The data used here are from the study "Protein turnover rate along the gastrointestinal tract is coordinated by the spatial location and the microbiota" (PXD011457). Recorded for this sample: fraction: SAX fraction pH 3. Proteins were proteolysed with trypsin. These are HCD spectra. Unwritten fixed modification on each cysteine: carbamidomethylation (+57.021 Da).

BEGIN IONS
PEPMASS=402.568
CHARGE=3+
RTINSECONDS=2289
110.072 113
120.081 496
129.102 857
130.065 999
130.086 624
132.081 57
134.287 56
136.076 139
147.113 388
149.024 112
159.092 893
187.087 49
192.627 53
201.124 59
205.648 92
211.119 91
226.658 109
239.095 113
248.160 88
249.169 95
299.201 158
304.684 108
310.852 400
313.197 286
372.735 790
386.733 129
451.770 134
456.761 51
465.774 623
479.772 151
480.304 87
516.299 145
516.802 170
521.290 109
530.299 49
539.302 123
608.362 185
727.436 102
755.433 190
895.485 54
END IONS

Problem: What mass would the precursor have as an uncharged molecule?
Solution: By the relation M = (m/z − 1.00728) × 3, M is 1204.682 Da.

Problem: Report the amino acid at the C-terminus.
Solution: K, lysine.

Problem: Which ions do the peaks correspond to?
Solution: 147.113 y1 +K | 248.160 y2 +T | 192.627 b3 2+ +ARR | 249.169 b4 2+ +L | 313.197 b5 2+ +Q | 386.733 b6 2+ +F | 479.772 b7 2+ +W | 530.299 b8 2+ +T | 129.102 y1-H2O | 130.086 y1-NH3 | 211.119 b2-NH3 | 480.304 b4-NH3 | 608.362 b5-NH3 | 304.684 b5-NH3 2+ | 755.433 b6-NH3 | 521.290 b8-H2O 2+ | 120.081 Imm-F | 159.092 Imm-W

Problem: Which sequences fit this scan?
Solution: ARRLQFWTK
Estimated confidence: confident

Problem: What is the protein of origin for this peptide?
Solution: Pyrethroid hydrolase Ces2a (Ces2a, Q8QZR3), residues 531 to 539 (other genes whose proteins hold it: 1).

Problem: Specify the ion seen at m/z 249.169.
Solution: The peak at m/z 249.169 comes from b4 2+, that is, the first 4 residues (ARRL), charge 2+.

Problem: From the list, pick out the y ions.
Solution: y1 and y2.

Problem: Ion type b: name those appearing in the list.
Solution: b3, b4, b5, b6, b7 and b8.